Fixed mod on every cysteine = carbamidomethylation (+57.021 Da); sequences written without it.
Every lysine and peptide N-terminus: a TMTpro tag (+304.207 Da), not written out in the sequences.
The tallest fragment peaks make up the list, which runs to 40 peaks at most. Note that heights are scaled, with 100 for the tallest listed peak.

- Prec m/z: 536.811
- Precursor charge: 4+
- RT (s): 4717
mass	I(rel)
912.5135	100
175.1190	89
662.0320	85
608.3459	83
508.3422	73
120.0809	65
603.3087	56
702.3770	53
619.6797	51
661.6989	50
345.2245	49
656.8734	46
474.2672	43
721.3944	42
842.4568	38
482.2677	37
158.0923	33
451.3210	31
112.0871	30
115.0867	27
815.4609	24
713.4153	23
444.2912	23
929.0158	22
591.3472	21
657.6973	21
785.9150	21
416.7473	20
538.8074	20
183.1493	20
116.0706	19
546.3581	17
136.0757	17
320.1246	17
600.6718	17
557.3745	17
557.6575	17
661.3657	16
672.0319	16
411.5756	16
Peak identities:
y1 +R 175.1190
y3 +GL 345.2245
y4 +E 474.2672
y5 +E 603.3087
y6 +V 702.3770
y7 +L 815.4609
y8 +P 912.5135
y10^2 +LR 591.3472
y11^2 +M 656.8734
y12^2 +E 721.3944
y13^2 +E 785.9150
y14^2 +L 842.4568
b4^2 416.7473
b5^2 +M 482.2677
b6^2 +L 538.8074
b7^3 +R 411.5756
b11^3 557.6575
b12^3 +E 600.6718
b13^2 +G 929.0158
b13^3 619.6797
y1-NH3 158.0923
b2-NH3 557.3745
b7-NH3^2 608.3459
b9-NH3^2 713.4153
R-NH3 immonium 112.0871
Peptide call: RLEEMLRPLVEEGLR (confidence 99%)
Molecular formula: C87[13C]7H163N25[15N]2O27S
Explained intensity: 66%
Backbone bonds with an ion: 14 of 14
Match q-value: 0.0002
Protein: Delta-aminolevulinic acid dehydratase (ALAD, P13716)
Location: 60-74
Observed mass: 2143.215 Da
Residues the ladder does not order: none

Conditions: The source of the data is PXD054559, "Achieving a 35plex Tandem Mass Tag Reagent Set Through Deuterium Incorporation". In terms of species, the sample is from Homo sapiens. Peptides were produced with trypsin as the protease. For these spectra the fragmentation method was HCD.